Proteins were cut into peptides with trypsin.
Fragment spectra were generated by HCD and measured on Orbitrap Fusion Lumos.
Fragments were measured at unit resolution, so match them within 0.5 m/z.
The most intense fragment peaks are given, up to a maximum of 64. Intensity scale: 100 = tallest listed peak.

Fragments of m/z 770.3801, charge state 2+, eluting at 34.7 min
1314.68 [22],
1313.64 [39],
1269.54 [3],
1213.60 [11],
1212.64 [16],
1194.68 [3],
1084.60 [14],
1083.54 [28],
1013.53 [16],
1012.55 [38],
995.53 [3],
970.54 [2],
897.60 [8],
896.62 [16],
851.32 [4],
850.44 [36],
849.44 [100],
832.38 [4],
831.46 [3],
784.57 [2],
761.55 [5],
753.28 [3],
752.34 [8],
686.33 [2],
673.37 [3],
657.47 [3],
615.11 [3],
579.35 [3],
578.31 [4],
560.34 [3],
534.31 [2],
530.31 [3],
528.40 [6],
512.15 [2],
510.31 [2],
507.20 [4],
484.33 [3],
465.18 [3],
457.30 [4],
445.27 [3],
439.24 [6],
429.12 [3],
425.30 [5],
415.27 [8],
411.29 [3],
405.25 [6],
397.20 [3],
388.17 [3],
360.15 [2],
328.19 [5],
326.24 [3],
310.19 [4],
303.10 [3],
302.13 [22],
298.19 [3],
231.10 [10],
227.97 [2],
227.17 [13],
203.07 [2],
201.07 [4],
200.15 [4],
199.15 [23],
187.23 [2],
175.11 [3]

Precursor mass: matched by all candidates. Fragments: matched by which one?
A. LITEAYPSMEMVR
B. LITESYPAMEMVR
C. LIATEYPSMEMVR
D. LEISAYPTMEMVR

A, peptide LITEAYPSMEMVR. Number of matched b and y ions: 16 for A, 10 for B, 13 for C and 3 for D.

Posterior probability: 99%
Labelled peaks: 175.11 y1 | 199.15 a2 | 227.17 b2 | 310.19 b3-H2O | 328.19 b3 | 388.17 y3-NH3 | 405.25 y3 | 425.30 y7²⁺ | 439.24 b4-H2O | 457.30 b4 | 510.31 b5-H2O | 528.40 b5 | 534.31 y4 | 657.47 y11²⁺ | 673.37 b6-H2O | 752.34 y6 | 753.28 y6 iso1 | 761.55 p-H2O²⁺ | 831.46 y7-H2O | 832.38 y7-NH3 | 849.44 y7 | 850.44 y7 iso1 | 995.53 y8-NH3 | 1012.55 y8 | 1013.53 y8 iso1 | 1083.54 y9 | 1084.60 y9 iso1 | 1212.64 y10 | 1213.60 y10 iso1 | 1313.64 y11 | 1314.68 y11 iso1